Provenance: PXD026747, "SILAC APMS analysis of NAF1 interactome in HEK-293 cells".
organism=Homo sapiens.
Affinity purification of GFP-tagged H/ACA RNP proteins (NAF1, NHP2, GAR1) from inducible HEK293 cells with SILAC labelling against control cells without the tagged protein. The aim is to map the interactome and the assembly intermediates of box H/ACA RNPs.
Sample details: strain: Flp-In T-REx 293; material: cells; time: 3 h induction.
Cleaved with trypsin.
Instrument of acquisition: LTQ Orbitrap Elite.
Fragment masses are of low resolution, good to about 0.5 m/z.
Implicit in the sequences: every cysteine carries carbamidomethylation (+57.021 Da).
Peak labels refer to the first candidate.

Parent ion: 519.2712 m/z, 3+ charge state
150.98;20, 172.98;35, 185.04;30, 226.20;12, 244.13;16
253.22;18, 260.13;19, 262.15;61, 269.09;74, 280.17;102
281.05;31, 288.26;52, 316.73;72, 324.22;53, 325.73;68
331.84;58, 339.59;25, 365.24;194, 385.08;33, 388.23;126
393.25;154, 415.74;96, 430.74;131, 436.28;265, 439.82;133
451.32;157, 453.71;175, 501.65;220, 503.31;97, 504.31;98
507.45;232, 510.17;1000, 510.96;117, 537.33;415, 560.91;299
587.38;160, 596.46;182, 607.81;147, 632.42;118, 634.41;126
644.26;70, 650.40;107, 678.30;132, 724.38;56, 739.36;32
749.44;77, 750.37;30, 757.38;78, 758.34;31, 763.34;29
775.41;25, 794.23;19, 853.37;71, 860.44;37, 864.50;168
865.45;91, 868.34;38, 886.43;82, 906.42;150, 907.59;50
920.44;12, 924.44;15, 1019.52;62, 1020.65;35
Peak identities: 365.24 -> y3 | 436.28 -> y4 | 537.33 -> y5 | 650.40 -> y6 | 325.73 -> y6++ | 439.82 -> y8++ | 504.31 -> y9++ | 324.22 -> b3 | 678.30 -> b6 | 775.41 -> b7 | 388.23 -> b7++ | 906.42 -> b8 | 453.71 -> b8++ | 1019.52 -> b9 | 510.17 -> b9++ | 560.91 -> b10++ | 596.46 -> b11++ | 632.42 -> y6-H2O | 860.44 -> y8-H2O | 430.74 -> y8-H2O++ | 607.81 -> y11-H2O++ | 757.38 -> b7-H2O | 587.38 -> b11-H2O++ | 393.25 -> a4 | 907.59 -> b8 13C | 1020.65 -> b9 13C
Interpretation: VSHPQEPMLTASPR(+6), probability 99%
Molecular formula: C60[13C]6H108N20O21S; Precursor mass error: -0.1 ppm; Intensity explained: 64%; Cleavages seen: 8 of 13; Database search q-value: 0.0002; From protein: Carboxyl-terminal PDZ ligand of neuronal nitric oxide synthase protein (NOS1AP, O75052); Residues: 255-268; Precursor neutral mass: 1554.792 Da